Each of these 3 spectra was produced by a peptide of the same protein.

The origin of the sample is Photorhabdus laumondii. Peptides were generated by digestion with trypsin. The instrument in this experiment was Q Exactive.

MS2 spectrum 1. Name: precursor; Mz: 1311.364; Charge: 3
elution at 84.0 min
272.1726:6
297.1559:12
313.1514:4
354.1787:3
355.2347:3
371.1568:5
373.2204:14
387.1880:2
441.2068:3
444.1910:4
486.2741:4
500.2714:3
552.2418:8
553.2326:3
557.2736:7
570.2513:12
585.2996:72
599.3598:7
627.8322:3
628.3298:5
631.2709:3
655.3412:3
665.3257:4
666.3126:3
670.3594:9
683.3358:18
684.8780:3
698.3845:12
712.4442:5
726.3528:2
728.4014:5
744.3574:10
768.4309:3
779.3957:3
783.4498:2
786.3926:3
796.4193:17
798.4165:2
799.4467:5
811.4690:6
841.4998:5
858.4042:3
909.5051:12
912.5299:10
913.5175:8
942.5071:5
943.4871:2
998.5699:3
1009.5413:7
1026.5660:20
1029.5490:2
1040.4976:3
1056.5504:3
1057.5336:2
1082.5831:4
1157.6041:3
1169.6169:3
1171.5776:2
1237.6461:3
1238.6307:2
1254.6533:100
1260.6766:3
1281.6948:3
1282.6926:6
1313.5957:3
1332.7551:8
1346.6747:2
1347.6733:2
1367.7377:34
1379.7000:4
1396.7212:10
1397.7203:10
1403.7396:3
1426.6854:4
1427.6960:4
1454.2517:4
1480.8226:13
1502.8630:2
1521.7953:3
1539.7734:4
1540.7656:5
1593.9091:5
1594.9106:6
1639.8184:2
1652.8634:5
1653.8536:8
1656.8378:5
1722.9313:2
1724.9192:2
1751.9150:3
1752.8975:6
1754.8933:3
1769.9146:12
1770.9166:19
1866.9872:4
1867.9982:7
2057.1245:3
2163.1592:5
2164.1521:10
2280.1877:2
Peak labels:
- y2, 272.1726
- int. PAQ, 297.1559
- int. PSQ, 313.1514
- int. PAQG, 354.1787
- int. GLLA, 355.2347
- int. PGTD, 371.1568
- y3, 373.2204
- int. GSEL, 387.1880
- int. PAQGS, 441.2068
- int. PSQM, 444.1910
- int. QMLL, 486.2741
- int. PSQML, 557.2736
- int. PAQGSE, 570.2513
- y5, 585.2996
- b6, 599.3598
- y11++, 627.8322
- y11++ 13C, 628.3298
- int. PGTDPY, 631.2709
- int. PYLPAQ, 670.3594
- y6, 698.3845
- b7, 712.4442
- y7, 811.4690
- b9, 912.5299
- y8, 942.5071
- a10, 998.5699
- b10-NH3, 1009.5413
- b10, 1026.5660
- y10, 1157.6041
- y11, 1254.6533
- b13, 1281.6948
- y12, 1367.7377
- b14-NH3, 1379.7000
- b14, 1396.7212
- b14 13C, 1397.7203
- y13, 1480.8226
- y14, 1593.9091
- y14 13C, 1594.9106
- b16-NH3, 1639.8184
- b16, 1656.8378
- y15, 1722.9313
- b17-H2O, 1751.9150
- b17-NH3, 1752.8975
- b17, 1769.9146
- b17 13C, 1770.9166
- b18, 1866.9872
- b18 13C, 1867.9982
- y20, 2163.1592
- y20 13C, 2164.1521
Shortlist:
1. IGLLAMLEANPGTDPYLPAQGSELIIPSQMLLPDTPR (0.99)

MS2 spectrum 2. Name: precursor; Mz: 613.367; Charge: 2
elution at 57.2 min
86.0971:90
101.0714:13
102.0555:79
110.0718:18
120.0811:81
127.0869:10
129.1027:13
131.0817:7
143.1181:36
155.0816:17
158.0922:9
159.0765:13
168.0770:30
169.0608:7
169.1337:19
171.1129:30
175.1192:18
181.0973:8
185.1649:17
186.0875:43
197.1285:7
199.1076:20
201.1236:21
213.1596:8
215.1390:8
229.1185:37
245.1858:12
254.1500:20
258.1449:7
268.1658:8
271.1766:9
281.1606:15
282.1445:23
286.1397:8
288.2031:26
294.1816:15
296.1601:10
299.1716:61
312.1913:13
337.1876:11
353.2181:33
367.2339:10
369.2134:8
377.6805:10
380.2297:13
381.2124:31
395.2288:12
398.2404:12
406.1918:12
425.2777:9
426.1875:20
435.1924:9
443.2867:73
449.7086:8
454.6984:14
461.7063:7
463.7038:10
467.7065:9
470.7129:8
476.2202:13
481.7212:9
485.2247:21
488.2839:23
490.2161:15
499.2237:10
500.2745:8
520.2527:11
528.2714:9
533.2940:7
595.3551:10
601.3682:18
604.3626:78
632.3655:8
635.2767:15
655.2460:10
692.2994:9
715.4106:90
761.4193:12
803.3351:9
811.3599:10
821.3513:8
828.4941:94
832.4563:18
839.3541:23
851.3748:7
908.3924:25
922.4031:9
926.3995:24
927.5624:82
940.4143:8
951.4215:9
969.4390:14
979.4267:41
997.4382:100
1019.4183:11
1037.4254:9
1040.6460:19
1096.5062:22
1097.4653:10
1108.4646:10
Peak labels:
- imm. L/I, 86.0971
- a1, 101.0714
- imm. E, 102.0555
- a2, 158.0922
- b2-H2O, 168.0770
- b2-NH3, 169.0608
- y1, 175.1192
- b2, 186.0875
- a3, 271.1766
- b3-H2O, 281.1606
- b3-NH3, 282.1445
- y2, 288.2031
- b3, 299.1716
- b4-H2O, 380.2297
- b4-NH3, 381.2124
- b4, 398.2404
- y4, 488.2839
- y5, 601.3682
- parent-H2O++, 604.3626
- y6, 715.4106
- y7, 828.4941
- y8, 927.5624
- y9, 1040.6460
Shortlist:
1. QGIVINLAELR (0.99)

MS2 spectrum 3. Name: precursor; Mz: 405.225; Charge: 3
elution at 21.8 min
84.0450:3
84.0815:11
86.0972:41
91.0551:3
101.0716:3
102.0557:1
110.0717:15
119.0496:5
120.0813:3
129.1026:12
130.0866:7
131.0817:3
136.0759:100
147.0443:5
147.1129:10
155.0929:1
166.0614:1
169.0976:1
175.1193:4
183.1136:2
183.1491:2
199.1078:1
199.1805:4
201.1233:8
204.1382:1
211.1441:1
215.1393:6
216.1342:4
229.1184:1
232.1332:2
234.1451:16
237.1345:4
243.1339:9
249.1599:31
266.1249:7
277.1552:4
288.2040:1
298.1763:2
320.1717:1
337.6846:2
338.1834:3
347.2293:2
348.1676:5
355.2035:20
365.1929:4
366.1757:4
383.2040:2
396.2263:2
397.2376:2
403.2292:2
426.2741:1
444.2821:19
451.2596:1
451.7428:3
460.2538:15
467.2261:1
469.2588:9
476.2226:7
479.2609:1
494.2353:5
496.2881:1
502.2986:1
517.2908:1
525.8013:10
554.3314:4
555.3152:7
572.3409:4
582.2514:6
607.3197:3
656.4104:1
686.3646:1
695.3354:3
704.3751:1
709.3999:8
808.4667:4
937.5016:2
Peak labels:
- imm. E-H2O, 84.0450
- imm. K-NH3, 84.0815
- imm. L/I, 86.0972
- imm. Q, 101.0716
- imm. E, 102.0557
- imm. H, 110.0717
- y1-H2O, 129.1026
- y1-NH3, 130.0866
- imm. Y, 136.0759
- y1, 147.1129
- int. LS-H2O, 183.1136
- int. PL-CO, 183.1491
- int. LS, 201.1233
- int. PL, 211.1441
- int. IE-CO, 215.1393
- y2-H2O, 216.1342
- int. EV, 229.1184
- y2, 234.1451
- int. VH, 237.1345
- int. IE, 243.1339
- a2, 249.1599
- int. HQ, 266.1249
- b2, 277.1552
- int. PLS, 298.1763
- y3, 347.2293
- int. EVH-H2O, 348.1676
- y6++, 355.2035
- int. VHQ, 365.1929
- int. EVH, 366.1757
- y7-NH3++, 396.2263
- y4-H2O, 426.2741
- y4, 444.2821
- y8-H2O++, 460.2538
- y8++, 469.2588
- int. IEVH, 479.2609
- int. EVHQ, 494.2353
- y9-NH3++, 517.2908
- y9++, 525.8013
- y5-H2O, 554.3314
- y5-NH3, 555.3152
- y5, 572.3409
- y6, 709.3999
- y7, 808.4667
Shortlist:
1. YIEVHQPLSK (0.99)

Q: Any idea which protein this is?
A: L,D-transpeptidase family protein (GPY51_02030, A0A6L9JJ67).

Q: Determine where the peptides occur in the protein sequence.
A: IGLLAMLEANPGTDPYLPAQGSELIIPSQMLLPDTPR (59-95), QGIVINLAELR (96-106), YIEVHQPLSK (248-257).

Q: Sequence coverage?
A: covered=58; length=360 residues; coverage=16%